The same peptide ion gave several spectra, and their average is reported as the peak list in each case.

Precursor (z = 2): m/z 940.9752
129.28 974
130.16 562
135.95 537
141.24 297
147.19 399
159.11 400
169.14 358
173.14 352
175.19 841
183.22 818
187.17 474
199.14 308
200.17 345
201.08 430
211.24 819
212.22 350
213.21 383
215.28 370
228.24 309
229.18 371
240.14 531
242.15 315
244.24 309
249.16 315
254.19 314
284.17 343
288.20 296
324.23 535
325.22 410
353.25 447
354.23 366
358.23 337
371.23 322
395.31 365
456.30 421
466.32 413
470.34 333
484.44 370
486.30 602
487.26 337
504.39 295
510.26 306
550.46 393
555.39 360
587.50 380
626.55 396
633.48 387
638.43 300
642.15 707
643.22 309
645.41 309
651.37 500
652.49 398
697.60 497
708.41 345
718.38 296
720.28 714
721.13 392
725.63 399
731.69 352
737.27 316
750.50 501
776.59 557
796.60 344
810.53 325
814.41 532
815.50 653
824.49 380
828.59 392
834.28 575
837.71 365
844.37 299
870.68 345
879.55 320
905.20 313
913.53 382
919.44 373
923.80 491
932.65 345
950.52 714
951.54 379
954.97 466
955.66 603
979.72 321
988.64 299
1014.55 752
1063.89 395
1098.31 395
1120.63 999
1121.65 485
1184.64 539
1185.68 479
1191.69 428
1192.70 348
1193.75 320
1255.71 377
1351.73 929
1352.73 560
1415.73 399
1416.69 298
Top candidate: AAPLLC(cam)AGITVYTPM(ox)MR (prob. 55%) / AAPLLC(cam)AGITVYTPMM(ox)R (prob. 40%)
The site of the modification is ambiguous.
Explained peaks for the leading candidate: 175.19 = y1 | 240.14 = b3 | 288.20 = y2-H2O | 353.25 = b4 | 466.32 = b5 | 550.46 = y4 | 651.37 = y5 | 708.41 = y12^2 | 814.41 = y6 | 913.53 = y7 | 1014.55 = y8 | 1184.64 = y10 | 1185.68 = y10+i | 1255.71 = y11 | 1415.73 = y12 | 1416.69 = y12+i

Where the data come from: The sample material stems from Zea mays. Dissociation method: HCD. Expect fragment mass errors of up to 0.5 m/z.